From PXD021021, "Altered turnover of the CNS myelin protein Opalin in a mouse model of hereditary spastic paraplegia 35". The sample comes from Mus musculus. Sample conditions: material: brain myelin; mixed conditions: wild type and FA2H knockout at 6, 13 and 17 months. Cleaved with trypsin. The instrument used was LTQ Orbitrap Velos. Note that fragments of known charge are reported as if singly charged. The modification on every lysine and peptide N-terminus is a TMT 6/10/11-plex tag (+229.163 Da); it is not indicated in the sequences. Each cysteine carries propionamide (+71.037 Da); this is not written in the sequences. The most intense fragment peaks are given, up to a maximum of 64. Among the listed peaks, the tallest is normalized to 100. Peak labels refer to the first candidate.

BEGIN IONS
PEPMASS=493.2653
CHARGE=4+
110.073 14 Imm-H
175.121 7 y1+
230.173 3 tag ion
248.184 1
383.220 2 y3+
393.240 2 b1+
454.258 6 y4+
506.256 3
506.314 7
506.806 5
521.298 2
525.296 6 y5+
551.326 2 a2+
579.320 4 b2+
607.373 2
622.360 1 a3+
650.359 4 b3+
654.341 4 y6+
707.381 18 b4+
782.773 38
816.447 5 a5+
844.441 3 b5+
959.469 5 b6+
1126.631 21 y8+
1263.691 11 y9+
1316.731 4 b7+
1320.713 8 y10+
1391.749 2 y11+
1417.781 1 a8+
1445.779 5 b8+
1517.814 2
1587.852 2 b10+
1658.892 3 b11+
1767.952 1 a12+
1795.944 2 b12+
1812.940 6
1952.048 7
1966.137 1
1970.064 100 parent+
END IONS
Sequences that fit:
* YWAGHDKEAAAHR, probability 0.99
Mods: only the fixed ones
Formula: C83[13C]8H134N24[15N]2O23
Monoisotopic mass: 1969.0324 Da
Precursor mass error: -0.2 ppm
Intensity explained: 77%
Bond coverage: 12 of 12
Residues whose order the peaks leave open: none